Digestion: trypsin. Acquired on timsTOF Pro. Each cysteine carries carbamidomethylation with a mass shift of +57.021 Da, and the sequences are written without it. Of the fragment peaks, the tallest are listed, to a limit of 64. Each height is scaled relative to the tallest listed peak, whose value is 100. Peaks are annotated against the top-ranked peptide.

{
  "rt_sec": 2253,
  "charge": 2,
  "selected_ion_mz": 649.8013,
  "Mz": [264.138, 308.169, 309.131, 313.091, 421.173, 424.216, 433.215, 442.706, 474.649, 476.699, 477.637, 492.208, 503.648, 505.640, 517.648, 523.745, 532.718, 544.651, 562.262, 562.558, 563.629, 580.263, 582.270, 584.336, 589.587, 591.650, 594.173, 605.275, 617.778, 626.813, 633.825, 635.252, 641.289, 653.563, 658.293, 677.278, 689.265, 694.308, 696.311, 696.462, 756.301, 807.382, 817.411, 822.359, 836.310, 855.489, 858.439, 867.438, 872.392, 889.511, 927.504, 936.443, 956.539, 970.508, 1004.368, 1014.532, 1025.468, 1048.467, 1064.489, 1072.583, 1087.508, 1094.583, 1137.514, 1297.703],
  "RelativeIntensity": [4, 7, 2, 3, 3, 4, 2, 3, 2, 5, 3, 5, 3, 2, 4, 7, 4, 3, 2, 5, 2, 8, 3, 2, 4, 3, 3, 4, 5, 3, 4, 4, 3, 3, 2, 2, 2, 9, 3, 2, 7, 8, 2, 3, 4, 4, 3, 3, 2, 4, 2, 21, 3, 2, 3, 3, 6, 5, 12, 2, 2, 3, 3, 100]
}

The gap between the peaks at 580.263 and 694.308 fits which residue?
A gap of 114.045 fits asparagine (N), residue mass 114.043.

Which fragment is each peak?
mz,ion
580.263,y4+
694.308,y5+
807.382,y6+
936.443,y7+
1064.489,y8+
492.208,b4+
433.215,y3-H2O+
562.262,y4-H2O+
677.278,y5-NH3+
523.745,y8-H2O++
605.275,y9-H2O++
641.289,prec-NH3++

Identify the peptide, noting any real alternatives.
AYQEINEFER [high]

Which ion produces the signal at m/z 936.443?
For m/z 936.443, the assignment is y7+: the last 7 residues (EINEFER), charge 1+.